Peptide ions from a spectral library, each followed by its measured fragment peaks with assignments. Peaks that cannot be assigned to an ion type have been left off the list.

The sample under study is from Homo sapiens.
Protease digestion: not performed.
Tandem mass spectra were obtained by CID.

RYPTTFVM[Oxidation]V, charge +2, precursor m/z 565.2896
201.12	2	y2-CH4SO
247.11	3	y2-H2O
265.12	22	y2
320.17	5	b2
364.19	9	y3
433.23	5	b7++
497.74	20	b8-H2O++
506.75	100	b8++
511.26	5	y4
518.27	4	b4
533.29	12	prec-CH4SO++
612.31	4	y5
619.32	7	b5
766.39	19	b6
810.41	7	y7
865.46	53	b7
1012.49	6	b8
Reliability: firm, 99%

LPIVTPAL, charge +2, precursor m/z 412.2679
132.10	14	y1
169.10	1	internal PA
199.11	1	internal TP
203.14	3	y2
270.14	3	internal TPA
300.19	29	y3
383.23	2	y4-H2O
423.30	12	b4
506.33	2	b5-H2O
524.34	26	b5
674.42	1	b7-H2O
692.43	100	b7
Reliability: firm, 98%

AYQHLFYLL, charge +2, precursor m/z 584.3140
245.19	12	y2
249.16	6	internal YL-CO
277.15	10	internal YL
408.25	13	y3
424.22	2	internal LFY
462.22	9	b7++
500.22	2	b4
509.76	3	b8-H2O++
510.25	6	b8-NH3++
518.77	100	b8++
555.32	3	y4
613.31	6	b5
760.38	40	b6
805.46	1	y6
923.44	55	b7
933.52	3	y7
1036.52	47	b8
Reliability: firm, 99%

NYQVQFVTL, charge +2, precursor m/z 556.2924
233.15	62	y2
332.22	17	y3
479.29	71	y4
505.24	25	b4
607.34	18	y5
633.30	74	b5
706.41	9	y6
780.37	35	b6
834.47	20	y7
879.43	100	b7
979.52	17	y8-H2O
980.49	25	b8
Reliability: firm, 99%

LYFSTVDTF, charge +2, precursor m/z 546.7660
166.09	9	y1
189.09	3	internal ST
217.08	13	internal DT
249.16	9	a2
267.13	12	y2
277.15	10	b2
364.15	18	y3-H2O
382.16	66	y3
424.22	9	b3
463.22	7	y4-H2O
481.23	16	y4
511.25	12	b4
582.28	9	y5
594.29	7	b5-H2O
612.30	18	b5
651.30	7	y6-H2O
669.31	11	y6
693.36	11	b6-H2O
711.37	100	b6
798.37	24	y7-H2O
826.40	10	b7
909.43	3	b8-H2O
910.43	4	b8-H2O isotope
927.45	24	b8
Reliability: firm, 99%

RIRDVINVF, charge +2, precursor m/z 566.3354
270.19	6	b2
271.16	50	b4++
320.70	9	b5++
327.20	49	internal VIN
377.24	8	b6++
379.20	31	y3
425.75	36	b7-NH3++
426.27	35	internal VINV
426.29	7	b3
434.26	84	b7++
475.28	16	b8-NH3++
483.80	57	b8++
492.28	7	y4
524.29	17	b4-NH3
541.32	100	b4
591.35	15	y5
623.36	21	b5-NH3
736.45	17	b6-NH3
850.49	30	b7-NH3
949.56	6	b8-NH3
975.56	8	y8
Reliability: firm, 99%